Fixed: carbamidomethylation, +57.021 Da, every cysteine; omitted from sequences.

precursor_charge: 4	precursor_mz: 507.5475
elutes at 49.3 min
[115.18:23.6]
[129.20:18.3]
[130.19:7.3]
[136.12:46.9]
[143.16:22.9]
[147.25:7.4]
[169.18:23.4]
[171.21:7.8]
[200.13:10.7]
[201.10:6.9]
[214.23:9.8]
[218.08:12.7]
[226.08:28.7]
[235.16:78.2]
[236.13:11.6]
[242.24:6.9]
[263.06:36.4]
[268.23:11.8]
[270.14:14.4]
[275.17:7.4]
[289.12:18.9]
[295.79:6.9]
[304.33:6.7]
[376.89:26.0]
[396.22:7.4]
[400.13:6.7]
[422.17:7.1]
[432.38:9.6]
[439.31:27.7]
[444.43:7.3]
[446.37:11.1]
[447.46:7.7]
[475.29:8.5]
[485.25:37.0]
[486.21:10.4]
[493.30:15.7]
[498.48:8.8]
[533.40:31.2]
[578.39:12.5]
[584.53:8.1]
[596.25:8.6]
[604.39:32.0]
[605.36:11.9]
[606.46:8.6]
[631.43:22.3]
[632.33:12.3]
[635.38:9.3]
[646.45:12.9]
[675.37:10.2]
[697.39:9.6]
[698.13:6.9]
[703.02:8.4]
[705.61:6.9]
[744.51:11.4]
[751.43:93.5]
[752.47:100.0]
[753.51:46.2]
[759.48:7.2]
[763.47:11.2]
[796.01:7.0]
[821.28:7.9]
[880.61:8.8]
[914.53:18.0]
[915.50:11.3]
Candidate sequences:
#1 AAAPQPVAQEALQPAVPIKK | near certain, 99%
Theoretical neutral mass: 2026.1575 Da; Precursor mass error: +1.7 ppm; Share of listed intensity explained: 31%; Bond coverage: 10 of 19; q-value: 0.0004; From protein: Transcriptional regulatory protein mucR (mucR, A0A2N9AZ28); Measured neutral mass: 2026.161 Da; Residues whose order the peaks leave open: P4-Q5, P6-V7, A8-L12, P14-A15, P17-I18
Identified fragments:
mz,ion
752.47,y7
753.51,y7 13C
485.25,y4
439.31,b5
376.89,y7++
115.18,a2
143.16,b2
486.21,y4 13C
214.23,b3
697.39,y13++
635.38,b7
880.61,y8
584.53,y5
275.17,y2
147.25,y1
422.17,b5-NH3

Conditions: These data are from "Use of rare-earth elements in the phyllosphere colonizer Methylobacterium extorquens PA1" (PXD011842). In terms of species, the sample is from Methylorubrum extorquens PA1. Sample conditions: strain: PA1; material: bacterial cells. Protein cleavage by trypsin. Instrument: Orbitrap Fusion; fragmentation: HCD. Expect fragment mass errors of up to 0.5 m/z.